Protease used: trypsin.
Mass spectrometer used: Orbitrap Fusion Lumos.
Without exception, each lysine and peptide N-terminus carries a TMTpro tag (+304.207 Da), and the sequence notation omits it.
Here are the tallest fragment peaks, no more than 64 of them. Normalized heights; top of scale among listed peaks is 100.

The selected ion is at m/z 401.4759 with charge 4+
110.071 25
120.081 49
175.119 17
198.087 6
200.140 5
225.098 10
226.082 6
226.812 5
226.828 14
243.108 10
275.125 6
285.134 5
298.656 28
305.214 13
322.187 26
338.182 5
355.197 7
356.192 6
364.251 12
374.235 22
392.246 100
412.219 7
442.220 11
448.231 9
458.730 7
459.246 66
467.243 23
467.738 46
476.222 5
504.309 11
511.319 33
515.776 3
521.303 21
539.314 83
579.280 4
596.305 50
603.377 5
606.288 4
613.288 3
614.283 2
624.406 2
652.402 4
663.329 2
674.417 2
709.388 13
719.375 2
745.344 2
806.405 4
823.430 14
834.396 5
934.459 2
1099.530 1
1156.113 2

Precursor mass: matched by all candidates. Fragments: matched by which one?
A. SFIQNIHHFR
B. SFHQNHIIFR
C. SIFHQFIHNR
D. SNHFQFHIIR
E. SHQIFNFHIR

(A)
Matched b and y fragment ions: 12 for A, 4 for B, 4 for C, 2 for D and 2 for E.

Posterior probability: 0.99
Fragment annotation:
- H immonium, 110.071
- F immonium, 120.081
- y1, 175.119
- internal QN, 243.108
- internal HH, 275.125
- internal HF, 285.134
- y4 2+, 298.656
- cleaved tag, 305.214
- y2, 322.187
- y5 2+, 355.197
- internal IQN, 356.192
- a1, 364.251
- b1, 392.246
- y6 2+, 412.219
- y3-NH3, 442.220
- y3, 459.246
- y7-NH3 2+, 467.738
- a2, 511.319
- b2-H2O, 521.303
- b2, 539.314
- y4-NH3, 579.280
- y4, 596.305
- a3, 624.406
- b3, 652.402
- y5, 709.388
- y6-NH3, 806.405
- y6, 823.430
- y7-NH3, 934.459